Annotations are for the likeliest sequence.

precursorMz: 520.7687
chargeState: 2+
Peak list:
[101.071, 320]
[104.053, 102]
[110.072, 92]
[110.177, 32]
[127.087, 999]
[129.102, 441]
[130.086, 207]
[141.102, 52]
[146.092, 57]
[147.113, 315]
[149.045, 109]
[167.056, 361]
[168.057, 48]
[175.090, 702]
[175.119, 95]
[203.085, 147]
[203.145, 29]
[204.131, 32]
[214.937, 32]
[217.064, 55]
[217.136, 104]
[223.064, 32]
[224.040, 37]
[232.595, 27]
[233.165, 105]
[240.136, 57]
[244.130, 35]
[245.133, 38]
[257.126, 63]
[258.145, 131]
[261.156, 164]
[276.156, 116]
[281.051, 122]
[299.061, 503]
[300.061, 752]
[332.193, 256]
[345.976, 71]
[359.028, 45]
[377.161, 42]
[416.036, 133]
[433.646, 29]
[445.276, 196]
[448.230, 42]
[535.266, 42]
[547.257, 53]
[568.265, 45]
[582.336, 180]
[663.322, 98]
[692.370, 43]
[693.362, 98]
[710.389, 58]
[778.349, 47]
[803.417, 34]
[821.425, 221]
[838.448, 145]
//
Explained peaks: 101.071 -> imm Q | 104.053 -> imm M | 110.072 -> imm H | 129.102 -> y(1)-H2O | 130.086 -> y(1)-NH3 | 147.113 -> y(1) | 175.090 -> a(2) | 203.085 -> b(2) | 258.145 -> y(2)-NH3 | 332.193 -> y(3) | 445.276 -> y(4) | 582.336 -> y(5) | 693.362 -> y(6)-NH3 | 710.389 -> y(6) | 821.425 -> y(7)-NH3 | 838.448 -> y(7)
Ranked matches: {"AMQQHLGQK": "99%"}
Elemental formula: C43H73N15O13S
Intensity explained: 43%
Cleavages seen: 6 of 8
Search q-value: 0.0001
Protein's organism: Bacillus subtilis

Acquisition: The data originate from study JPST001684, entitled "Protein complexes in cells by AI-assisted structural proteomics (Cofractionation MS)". The sample under study is from Bacillus subtilis subsp. subtilis str. 168. Experimental condition: strain: 168. Digestion was done with trypsin. Spectra from Q Exactive.